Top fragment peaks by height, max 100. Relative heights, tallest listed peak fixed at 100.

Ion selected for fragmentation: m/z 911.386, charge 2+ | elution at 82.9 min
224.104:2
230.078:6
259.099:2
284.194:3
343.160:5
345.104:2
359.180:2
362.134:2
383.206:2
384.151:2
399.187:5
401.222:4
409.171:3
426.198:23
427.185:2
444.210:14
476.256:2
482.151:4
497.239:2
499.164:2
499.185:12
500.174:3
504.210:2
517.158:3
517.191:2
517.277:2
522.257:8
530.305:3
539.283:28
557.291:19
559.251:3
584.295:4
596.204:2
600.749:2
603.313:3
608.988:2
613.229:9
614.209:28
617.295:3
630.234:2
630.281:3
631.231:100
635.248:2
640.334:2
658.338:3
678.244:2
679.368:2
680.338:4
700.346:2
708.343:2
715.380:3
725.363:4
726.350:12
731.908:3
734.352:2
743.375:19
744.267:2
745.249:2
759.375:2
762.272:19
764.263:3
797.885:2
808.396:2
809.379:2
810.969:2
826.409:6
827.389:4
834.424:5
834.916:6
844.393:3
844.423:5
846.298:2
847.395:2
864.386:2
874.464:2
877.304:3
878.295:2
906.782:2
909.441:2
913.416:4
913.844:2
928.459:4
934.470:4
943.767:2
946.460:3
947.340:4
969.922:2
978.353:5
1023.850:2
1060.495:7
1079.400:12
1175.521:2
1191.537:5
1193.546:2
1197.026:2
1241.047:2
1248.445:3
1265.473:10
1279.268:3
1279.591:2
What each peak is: 230.078 b2, 343.160 b3, 345.104 y3-NH3, 362.134 y3, 383.206 int TLW-H2O, 384.151 int PGDN, 401.222 int TLW, 426.198 b4-H2O, 427.185 b4-NH3, 444.210 b4, 504.210 int WTTD, 517.158 y5-NH3, 539.283 b5-H2O, 557.291 b5, 613.229 y6-H2O, 614.209 y6-NH3, 631.231 y6, 715.380 a6, 725.363 b6-H2O, 726.350 b6-NH3, 743.375 b6, 744.267 y7-H2O, 745.249 y7-NH3, 762.272 y7, 826.409 b7-H2O, 827.389 b7-NH3, 844.423 b7, 877.304 y8, 928.459 b8-NH3, 978.353 y9, 1060.495 b9, 1079.400 y10, 1191.537 b10, 1248.445 y11-NH3, 1265.473 y11
Potential peptides:
* DNLTLWTTDMPGDNDN (99%)
Mods: none; Chemical formula: C75H112N20O31S; Backbone bonds with an ion: 10 of 15; Measured neutral mass: 1820.757 Da; Residues whose order the peaks leave open: D1-N2, P11-D13, N14-N16

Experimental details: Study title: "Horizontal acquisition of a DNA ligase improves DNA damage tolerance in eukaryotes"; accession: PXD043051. Sample: Adineta vaga. Sample details: material: whole animal soluble protein extract. Enzymatic digestion was performed using trypsin. Data were collected on timsTOF Pro.